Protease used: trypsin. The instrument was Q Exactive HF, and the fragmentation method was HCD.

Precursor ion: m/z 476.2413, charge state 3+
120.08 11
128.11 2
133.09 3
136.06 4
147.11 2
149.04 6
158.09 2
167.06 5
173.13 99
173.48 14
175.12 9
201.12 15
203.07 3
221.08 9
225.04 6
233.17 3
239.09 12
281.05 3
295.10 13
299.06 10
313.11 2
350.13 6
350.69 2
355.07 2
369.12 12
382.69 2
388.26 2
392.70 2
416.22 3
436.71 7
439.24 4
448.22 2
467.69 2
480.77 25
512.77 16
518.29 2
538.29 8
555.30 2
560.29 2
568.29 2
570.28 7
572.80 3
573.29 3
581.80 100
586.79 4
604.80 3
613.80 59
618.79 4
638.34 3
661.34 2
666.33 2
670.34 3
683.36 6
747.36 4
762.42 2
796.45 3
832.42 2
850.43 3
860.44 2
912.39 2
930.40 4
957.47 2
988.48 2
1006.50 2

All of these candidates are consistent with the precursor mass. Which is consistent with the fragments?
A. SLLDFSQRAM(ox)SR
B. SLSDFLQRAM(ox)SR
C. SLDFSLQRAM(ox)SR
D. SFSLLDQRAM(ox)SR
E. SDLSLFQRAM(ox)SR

B

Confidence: high
Ion assignments:
immonium F 120.08
y1-NH3 158.09
a2 173.13
y1 175.12
b2 201.12
internal SD 203.07
internal SDF 350.13
y6-CH4SO++ 350.69
y6++ 382.69
y4-CH4SO 416.22
y7++ 439.24
y8-CH4SO++ 480.77
y8++ 512.77
y9-CH4SO++ 538.29
y9++ 570.28
y10-CH4SO++ 581.80
y10-H2O++ 604.80
y10++ 613.80
y11-CH4SO++ 638.34
y11-H2O++ 661.34
y11++ 670.34
y6-NH3 747.36
y7-NH3 860.44